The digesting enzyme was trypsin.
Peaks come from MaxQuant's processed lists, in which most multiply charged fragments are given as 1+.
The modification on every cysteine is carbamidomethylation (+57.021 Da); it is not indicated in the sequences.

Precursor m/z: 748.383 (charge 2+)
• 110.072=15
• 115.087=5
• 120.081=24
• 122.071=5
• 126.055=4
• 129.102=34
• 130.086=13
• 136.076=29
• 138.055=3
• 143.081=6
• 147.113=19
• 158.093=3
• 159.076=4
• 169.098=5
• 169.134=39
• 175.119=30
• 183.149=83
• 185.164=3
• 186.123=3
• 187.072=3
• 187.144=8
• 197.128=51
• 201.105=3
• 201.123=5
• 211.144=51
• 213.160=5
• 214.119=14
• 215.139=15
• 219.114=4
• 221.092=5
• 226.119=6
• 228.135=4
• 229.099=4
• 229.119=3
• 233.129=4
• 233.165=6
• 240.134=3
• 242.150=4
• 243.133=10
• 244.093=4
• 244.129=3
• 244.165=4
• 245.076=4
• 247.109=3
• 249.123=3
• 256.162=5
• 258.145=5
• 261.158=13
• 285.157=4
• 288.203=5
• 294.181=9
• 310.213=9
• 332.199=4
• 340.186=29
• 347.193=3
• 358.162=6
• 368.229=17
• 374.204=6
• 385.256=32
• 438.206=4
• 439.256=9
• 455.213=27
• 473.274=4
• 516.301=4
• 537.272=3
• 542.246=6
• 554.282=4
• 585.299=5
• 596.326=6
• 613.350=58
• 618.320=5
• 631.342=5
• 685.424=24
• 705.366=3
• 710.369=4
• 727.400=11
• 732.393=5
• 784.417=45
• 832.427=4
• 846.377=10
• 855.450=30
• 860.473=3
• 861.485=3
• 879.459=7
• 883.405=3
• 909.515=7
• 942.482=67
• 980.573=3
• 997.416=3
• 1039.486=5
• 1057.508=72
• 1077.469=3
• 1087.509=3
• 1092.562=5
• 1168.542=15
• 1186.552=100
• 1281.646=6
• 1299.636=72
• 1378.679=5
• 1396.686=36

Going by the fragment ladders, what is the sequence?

Taking the precursor at m/z 748.383 with its charge of 2+, we get a neutral mass of 1494.751 Da.

From the C-terminus, the y series, with water plus one proton (19.018) as its origin:
y1 175.119: +156.101 = R
y2 288.203: +113.084 = L/I
y3 385.256: +97.053 = P
y4 516.301: +131.045 = M
y5 613.350: +97.049 = P
y7 784.417: +171.067 = maybe G + N; order not shown
y8 855.450: +71.033 = A
y9 942.482: +87.032 = S
y10 1057.508: +115.026 = D
y11 1186.552: +129.044 = E
y12 1299.636: +113.084 = L/I
y13 1396.686: +97.050 = P
MH+ - last y ion: 99.07 = V

b series from the N-terminal end, starting value H+ (1.007):
b2 197.128: +196.121 = maybe P + V; order not shown
b3 310.213: +113.085 = L/I
b4 439.256: +129.043 = E
b5 554.282: +115.026 = D

These singly charged ions give only part of the sequence: VPLEDSA(171.067 Da)PMPLR. L = Leu or Ile.

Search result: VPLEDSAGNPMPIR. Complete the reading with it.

GN accounts for the 171.067 gap (calc. 171.064).
Whole peptide: calculated 1494.750 Da, measured 1494.751.

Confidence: high, 99%
Annotation: 175.119 [y1]; 288.203 [y2]; 385.256 [y3]; 516.301 [y4]; 613.350 [y5]; 784.417 [y7]; 855.450 [y8]; 942.482 [y9]; 1057.508 [y10]; 1186.552 [y11]; 1299.636 [y12]; 1396.686 [y13]; 197.128 [b2]; 310.213 [b3]; 439.256 [b4]; 554.282 [b5]; 158.093 [y1-NH3]; 368.229 [y3-NH3]; 596.326 [y5-NH3]; 710.369 [y6-NH3]; 1168.542 [y11-H2O]; 1378.679 [y13-H2O]; 169.134 [a2]; 159.076 [internal SA]; 183.149 [internal PL-CO]; 201.105 [internal PM-CO]; 211.144 [internal PL]; 215.139 [internal LE-CO]; 229.099 [internal PM]; 243.133 [internal LE]; 245.076 [internal ED]; 340.186 [internal PLE]; 358.162 [internal LED]; 455.213 [internal PLED]; 542.246 [internal PLEDS]